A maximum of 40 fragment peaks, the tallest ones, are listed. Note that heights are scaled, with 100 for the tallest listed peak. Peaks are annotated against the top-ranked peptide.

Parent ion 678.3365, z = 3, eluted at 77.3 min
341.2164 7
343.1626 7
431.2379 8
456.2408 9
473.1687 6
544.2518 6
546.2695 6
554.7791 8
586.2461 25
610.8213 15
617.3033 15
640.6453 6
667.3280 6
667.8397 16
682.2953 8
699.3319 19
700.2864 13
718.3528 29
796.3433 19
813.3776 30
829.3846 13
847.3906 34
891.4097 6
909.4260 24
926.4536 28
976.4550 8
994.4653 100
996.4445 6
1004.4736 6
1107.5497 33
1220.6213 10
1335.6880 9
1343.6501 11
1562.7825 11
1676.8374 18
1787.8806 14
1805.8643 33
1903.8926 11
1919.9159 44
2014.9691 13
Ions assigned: int INL = 341.2164, int NDI = 343.1626, y3 = 431.2379, y4 = 546.2695, b5 = 586.2461, y10 2+ = 610.8213, y5 = 617.3033, y16 3+ = 640.6453, y11 2+ = 667.8397, b6-NH3 = 682.2953, b6 = 699.3319, y6 = 718.3528, b7-NH3 = 796.3433, b7 = 813.3776, y7-H2O = 829.3846, y7 = 847.3906, b8-NH3 = 909.4260, b8 = 926.4536, y8-H2O = 976.4550, y8 = 994.4653, y9 = 1107.5497, y10 = 1220.6213, y13 = 1562.7825, y14 = 1676.8374, y15-H2O = 1787.8806, y15 = 1805.8643, y16 = 1919.9159
Best hit: INENDINLIFETADHFK [secure]
Calculated mass: 2031.9902 Da
Intensity explained: 84%
From protein: Aspartate carbamoyltransferase catalytic subunit (pyrB, A5FB79)
Organism: Flavobacterium johnsoniae
Measured neutral mass: 2031.988 Da
Order not shown by the fragments: H15-K17

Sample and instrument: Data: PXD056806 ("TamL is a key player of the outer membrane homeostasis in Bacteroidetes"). Taxon: Flavobacterium johnsoniae. Sample conditions: medium: CYE medium. The peptides result from digestion with trypsin. Mass spectrometer: timsTOF Pro.